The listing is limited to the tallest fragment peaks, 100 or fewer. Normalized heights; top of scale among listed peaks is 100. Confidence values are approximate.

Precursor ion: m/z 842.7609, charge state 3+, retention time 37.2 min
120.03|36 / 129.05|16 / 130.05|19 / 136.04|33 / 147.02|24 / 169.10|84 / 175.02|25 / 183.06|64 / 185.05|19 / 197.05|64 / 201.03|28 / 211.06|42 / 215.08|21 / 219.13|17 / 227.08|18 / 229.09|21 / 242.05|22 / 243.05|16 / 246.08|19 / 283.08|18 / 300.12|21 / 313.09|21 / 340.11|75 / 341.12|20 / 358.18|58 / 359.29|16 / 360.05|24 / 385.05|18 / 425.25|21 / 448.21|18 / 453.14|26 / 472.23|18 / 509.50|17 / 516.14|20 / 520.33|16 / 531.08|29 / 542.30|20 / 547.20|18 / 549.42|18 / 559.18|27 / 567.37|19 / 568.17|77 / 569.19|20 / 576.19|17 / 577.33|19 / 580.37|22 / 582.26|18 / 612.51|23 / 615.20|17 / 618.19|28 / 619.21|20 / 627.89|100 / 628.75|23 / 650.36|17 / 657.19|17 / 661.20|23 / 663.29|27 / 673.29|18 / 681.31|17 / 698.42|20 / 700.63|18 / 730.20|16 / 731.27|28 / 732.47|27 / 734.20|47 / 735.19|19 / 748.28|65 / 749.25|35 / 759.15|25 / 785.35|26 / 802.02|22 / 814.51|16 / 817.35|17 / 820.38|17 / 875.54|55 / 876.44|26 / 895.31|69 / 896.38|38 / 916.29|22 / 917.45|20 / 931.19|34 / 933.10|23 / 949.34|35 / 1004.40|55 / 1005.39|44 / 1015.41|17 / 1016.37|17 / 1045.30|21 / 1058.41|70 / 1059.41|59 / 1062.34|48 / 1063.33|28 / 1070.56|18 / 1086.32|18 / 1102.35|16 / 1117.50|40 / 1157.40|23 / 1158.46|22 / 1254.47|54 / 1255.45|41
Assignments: 120.03 [F immonium] | 136.04 [Y immonium] | 175.02 [y1] | 201.03 [b2-H2O] | 448.21 [y3 or y7(2+)] | 547.20 [y4] | 576.19 [b5] | 580.37 [b11(2+)] | 627.89 [b12-H2O(2+) or y10(2+)] | 661.20 [y5] | 730.20 [y6-H2O] | 731.27 [y6-NH3] | 734.20 [b7] | 735.19 [b7 13C] | 748.28 [y6] | 749.25 [y6 13C] | 895.31 [y7] | 896.38 [y7 13C] | 949.34 [b9] | 1058.41 [y8] | 1059.41 [y8 13C] | 1062.34 [b10] | 1063.33 [b10 13C] | 1157.40 [y9] | 1254.47 [y10] | 1255.45 [y10 13C]
Best candidate: FALDESASQIPLPVYFSNVC(+57.02)LR
Match confidence: 99%
Not ruled out: nothing close
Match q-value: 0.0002
Protein's organism: Drosophila melanogaster
Stretches of unproven order: F1-E5, S6-A7, S8-Q9, V19-L21

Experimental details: Species in the dataset: Drosophila melanogaster and Homo sapiens. Enzyme: trypsin. Instrument = Orbitrap Fusion. Fragment m/z values are accurate only to about 0.5.